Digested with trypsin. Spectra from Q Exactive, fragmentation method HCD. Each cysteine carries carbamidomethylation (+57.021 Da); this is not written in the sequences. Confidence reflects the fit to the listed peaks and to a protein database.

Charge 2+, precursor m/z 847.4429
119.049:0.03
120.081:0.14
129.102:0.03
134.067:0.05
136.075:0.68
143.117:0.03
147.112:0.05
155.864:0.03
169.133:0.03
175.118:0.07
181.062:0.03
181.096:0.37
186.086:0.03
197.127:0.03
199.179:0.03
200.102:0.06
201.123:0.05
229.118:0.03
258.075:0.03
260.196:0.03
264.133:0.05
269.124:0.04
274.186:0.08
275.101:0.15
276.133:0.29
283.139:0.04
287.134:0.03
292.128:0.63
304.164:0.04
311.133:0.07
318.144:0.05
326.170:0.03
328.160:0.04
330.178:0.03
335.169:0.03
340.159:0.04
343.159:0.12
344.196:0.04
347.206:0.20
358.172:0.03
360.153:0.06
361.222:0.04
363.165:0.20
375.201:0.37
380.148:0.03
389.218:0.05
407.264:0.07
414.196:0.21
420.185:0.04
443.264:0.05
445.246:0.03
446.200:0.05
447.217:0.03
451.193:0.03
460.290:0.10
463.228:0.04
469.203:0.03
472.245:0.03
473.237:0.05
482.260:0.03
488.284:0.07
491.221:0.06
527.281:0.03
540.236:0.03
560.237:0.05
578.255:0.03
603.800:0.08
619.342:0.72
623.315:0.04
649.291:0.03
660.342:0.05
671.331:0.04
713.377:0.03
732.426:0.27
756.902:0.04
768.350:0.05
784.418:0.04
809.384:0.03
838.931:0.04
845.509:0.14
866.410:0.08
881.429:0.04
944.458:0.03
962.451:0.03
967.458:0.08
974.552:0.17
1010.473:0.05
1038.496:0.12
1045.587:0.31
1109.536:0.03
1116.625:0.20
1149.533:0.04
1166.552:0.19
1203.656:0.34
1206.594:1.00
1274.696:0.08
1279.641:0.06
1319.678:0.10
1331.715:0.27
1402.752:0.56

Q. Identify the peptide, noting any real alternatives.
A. YQAGASAAEILPDFLK - near certain

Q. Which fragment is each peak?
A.
y5+: 619.342
Imm-Y: 136.075
b2+: 292.128
y14+: 1402.752
y11+: 1203.656
y9+: 1045.587
y6+: 732.426
y13+: 1331.715
b3+: 363.165
y10+: 1116.625
y8+: 974.552
b2-NH3+: 275.101
Imm-F: 120.081
y7+: 845.509
y12+: 1274.696
y3+: 407.264
internal-QA: 200.102
b5+: 491.221
internal-PDF: 360.153
internal-LPDF: 473.237
a2+: 264.133
y1+: 147.112
y15-H2O++: 756.902
b4+: 420.185
a5+: 463.228
internal-QAGA: 328.160
parent-NH3++: 838.931
a3+: 335.169
internal-LPD: 326.170
b7+: 649.291
b10+: 962.451
y1-H2O+: 129.102
y2+: 260.196
b6+: 578.255
internal-AGAS: 287.134
Another precursor seems to contribute: DLNAIQATGWFSDVR, charge 2, m/z 846.92; its peaks: y1+ 175.118, b2+ 229.118, y2+ 274.186, b3+ 343.159, b4+ 414.196, b5+ 527.281, y5+ 623.315, y7+ 866.410, y8+ 967.458, y9+ 1038.496, y10+ 1166.552, y11+ 1279.641